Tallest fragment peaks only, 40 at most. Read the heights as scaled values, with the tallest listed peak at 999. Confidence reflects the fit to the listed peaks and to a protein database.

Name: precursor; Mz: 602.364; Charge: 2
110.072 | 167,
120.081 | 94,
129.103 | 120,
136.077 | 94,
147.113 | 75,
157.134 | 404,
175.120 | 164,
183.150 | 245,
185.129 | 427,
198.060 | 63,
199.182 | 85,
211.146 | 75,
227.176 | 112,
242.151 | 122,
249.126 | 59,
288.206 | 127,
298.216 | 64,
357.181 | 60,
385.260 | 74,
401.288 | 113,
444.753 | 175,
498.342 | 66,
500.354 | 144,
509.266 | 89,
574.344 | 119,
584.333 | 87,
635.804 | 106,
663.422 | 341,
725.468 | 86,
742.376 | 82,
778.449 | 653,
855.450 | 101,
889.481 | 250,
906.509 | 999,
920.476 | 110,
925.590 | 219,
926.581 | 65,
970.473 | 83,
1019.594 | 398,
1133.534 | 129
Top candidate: ALIQDYVILR (very strong)
Mods: none
Calculated monoisotopic mass: 1202.7023 Da
Intensity explained: 67%
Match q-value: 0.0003
Source protein: Uncharacterized protein YPO0396 (SAMN02745219_02383, A0A1M6INZ1)
Protein positions: 262-271
Marked peaks:
| m/z | ion |
|---|---|
| 175.12 | y1 +R |
| 288.21 | y2 +L |
| 401.29 | y3 +I |
| 500.35 | y4 +V |
| 663.42 | y5 +Y |
| 778.45 | y6 +D |
| 906.51 | y7 +Q |
| 1019.59 | y8 +I |
| 185.13 | b2 +AL |
| 298.22 | b3 +I |
| 889.48 | y7-NH3 |
| 444.75 | y7-H2O++ |
| 157.13 | a2 |
| 199.18 | internal-LI-CO |
| 227.18 | internal-LI |
| 242.15 | internal-IQ |
| 357.18 | internal-IQD |
| 136.08 | immonium Y |

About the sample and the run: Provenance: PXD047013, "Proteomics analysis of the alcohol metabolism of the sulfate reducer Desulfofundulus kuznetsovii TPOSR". The sample derives from Desulfofundulus sp. TPOSR. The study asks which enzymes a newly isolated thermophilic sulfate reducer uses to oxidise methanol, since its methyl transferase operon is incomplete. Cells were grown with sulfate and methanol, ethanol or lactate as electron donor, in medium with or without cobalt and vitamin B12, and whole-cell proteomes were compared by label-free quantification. Experimental condition: strain: TPOSR (DSM 110707); genome: GCF_011393055.1; material: cells; treatment: lactate (20 mM) as electron donor; time: mid-exponential phase. The protease here was trypsin. The measurements used Orbitrap Exploris 480 as the mass spectrometer and HCD for fragmentation.